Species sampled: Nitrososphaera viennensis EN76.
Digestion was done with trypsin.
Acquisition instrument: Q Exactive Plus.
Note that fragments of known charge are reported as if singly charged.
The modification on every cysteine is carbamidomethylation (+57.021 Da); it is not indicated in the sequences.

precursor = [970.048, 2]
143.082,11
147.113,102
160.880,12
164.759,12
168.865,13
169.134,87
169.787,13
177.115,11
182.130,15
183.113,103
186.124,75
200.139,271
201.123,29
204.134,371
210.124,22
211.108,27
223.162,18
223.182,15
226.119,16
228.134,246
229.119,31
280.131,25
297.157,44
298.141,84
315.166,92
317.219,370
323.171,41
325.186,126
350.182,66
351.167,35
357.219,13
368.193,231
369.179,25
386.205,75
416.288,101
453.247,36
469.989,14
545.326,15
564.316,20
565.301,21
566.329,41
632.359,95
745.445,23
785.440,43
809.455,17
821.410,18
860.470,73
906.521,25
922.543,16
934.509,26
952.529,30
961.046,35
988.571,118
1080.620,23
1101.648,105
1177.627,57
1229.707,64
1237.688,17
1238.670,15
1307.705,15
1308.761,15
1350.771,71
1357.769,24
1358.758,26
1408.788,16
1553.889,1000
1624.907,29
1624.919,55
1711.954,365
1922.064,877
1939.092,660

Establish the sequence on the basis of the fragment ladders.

Precursor m/z = 970.048, charge = 2+, neutral mass = 1938.081 Da.

y ions, from the C-terminus, starting at water plus a proton (19.018):
y1 147.113: +128.095 = K
y2 204.134: +57.021 = G
y3 317.219: +113.085 = L/I
y4 416.288: +99.069 = V
y5 545.326: +129.038 = E
y6 632.359: +87.033 = S
y7 745.445: +113.086 = L/I
y8 860.470: +115.025 = D
y9 988.571: +128.101 = K
y10 1101.648: +113.077 = L/I
y11 1229.707: +128.059 = Q
y12 1357.769: +128.062 = Q
y14 1553.889: +196.120 = tentatively P + V, order unknown
y15 1624.919: +71.030 = A
y16 1711.954: +87.035 = S
Subtract the last y ion from the whole peptide (MH+): 227.13 = tentatively A + R, or L/I + N, or Q + V, order unknown

b ions in order from the N-terminus, measured from a proton (1.007):
b2 228.134: +227.127 = tentatively A + R, or L/I + N, or Q + V, order unknown
b3 315.166: +87.032 = S
b4 386.205: +71.039 = A

These singly charged ions give only part of the sequence: {227.127}SA{196.120}QQLKDLSEVLGK. Each L may be isoleucine.

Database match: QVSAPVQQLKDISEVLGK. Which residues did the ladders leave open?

227.127 Da is QV, whose residues add up to 227.127.
196.120 Da is PV, whose residues add up to 196.121.
The whole peptide comes to 1938.079 Da, against 1938.081 measured.

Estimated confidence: very high
Annotation: 147.113 y1, 183.113 int(IS-H2O), 186.124 y2-H2O, 200.139 a2, 201.123 int(IS), 204.134 y2, 210.124 b2-H2O, 211.108 b2-NH3, 228.134 b2, 229.119 int(DI), 297.157 b3-H2O, 298.141 b3-NH3, 315.166 b3, 317.219 y3, 325.186 int(PVQ), 368.193 b4-H2O, 369.179 b4-NH3, 386.205 b4, 416.288 y4, 453.247 int(PVQQ), 545.326 y5, 564.316 b6-H2O, 565.301 b6-NH3, 566.329 int(PVQQL), 632.359 y6, 745.445 y7, 821.410 b8-NH3, 860.470 y8, 934.509 b9-NH3, 961.046 p-H2O++, 988.571 y9, 1101.648 y10, 1177.627 b11-NH3, 1229.707 y11, 1357.769 y12, 1553.889 y14, 1624.919 y15, 1711.954 y16, 1939.092 p